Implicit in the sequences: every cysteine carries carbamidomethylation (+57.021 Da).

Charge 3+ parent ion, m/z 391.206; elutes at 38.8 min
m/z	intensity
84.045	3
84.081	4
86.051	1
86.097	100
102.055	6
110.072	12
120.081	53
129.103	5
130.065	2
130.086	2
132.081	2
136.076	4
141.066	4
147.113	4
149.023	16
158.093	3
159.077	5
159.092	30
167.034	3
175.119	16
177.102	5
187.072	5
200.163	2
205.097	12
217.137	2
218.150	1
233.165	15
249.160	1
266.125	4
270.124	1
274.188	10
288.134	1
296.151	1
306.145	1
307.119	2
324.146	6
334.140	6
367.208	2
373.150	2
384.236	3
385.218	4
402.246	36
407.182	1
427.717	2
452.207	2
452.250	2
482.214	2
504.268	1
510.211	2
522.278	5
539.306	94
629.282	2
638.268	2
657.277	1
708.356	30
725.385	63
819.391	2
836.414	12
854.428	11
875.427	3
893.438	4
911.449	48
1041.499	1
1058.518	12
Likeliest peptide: IFGEWHQVR
Estimated confidence: near certain, 99%
Explained intensity: 89%
Peak assignments:
84.05: immonium E-H2O
86.10: immonium L/I
102.06: immonium E
110.07: immonium H
120.08: immonium F
158.09: y1-NH3
159.08: internal GE-CO
159.09: immonium W
175.12: y1
177.10: internal FG-CO
187.07: internal GE
205.10: internal FG
233.17: a2
266.13: internal HQ
274.19: y2
296.15: internal WH-CO
324.15: internal WH
334.14: internal FGE
373.15: internal GEW
384.24: y3-H2O
385.22: y3-NH3
402.25: y3
427.72: y6²⁺
452.21: internal WHQ
510.21: internal GEWH
522.28: y4-NH3
539.31: y4
708.36: y5-NH3
725.39: y5
836.41: y6-H2O
854.43: y6
893.44: y7-H2O
911.45: y7
1041.50: y8-NH3
1058.52: y8

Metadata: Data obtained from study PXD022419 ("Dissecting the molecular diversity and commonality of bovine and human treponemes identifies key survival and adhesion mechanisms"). Proteolytic enzyme: trypsin. Measurements were performed with Q Exactive as the instrument.